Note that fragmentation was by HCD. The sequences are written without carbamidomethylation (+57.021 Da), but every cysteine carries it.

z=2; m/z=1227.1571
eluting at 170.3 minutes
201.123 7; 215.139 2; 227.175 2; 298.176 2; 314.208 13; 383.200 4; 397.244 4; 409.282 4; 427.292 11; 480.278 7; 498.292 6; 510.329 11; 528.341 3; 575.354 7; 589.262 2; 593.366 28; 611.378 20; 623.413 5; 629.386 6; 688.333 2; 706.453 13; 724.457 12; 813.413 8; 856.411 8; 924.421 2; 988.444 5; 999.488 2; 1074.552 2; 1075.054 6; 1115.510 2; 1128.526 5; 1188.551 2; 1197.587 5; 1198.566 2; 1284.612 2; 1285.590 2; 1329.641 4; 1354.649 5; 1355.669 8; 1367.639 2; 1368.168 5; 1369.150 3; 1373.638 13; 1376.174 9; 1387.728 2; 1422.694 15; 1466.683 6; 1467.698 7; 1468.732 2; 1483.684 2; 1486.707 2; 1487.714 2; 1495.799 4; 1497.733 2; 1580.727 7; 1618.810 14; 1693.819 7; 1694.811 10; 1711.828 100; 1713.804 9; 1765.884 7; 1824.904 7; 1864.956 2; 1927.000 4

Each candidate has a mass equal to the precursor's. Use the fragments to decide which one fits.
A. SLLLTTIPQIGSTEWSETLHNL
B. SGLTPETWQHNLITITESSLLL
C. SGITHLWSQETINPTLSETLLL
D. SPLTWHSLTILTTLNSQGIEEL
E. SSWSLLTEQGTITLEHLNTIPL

SLLLTTIPQIGSTEWSETLHNL (A).

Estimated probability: 0.99
Peak identities:
b2 201.123
internal-LT 215.139
internal-LL 227.175
b3 314.208
y3 383.200
b4-H2O 409.282
b4 427.292
b5-H2O 510.329
b5 528.341
b6-H2O 611.378
b6 629.386
b7-H2O 724.457
y7 813.413
y15 2+ 856.411
y8 999.488
y9 1128.526
y12 1373.638
y13-H2O 1468.732
y13 1486.707
y13 isotope 1487.714
y15-H2O 1693.819
y15-NH3 1694.811
y15 1711.828
y16 1824.904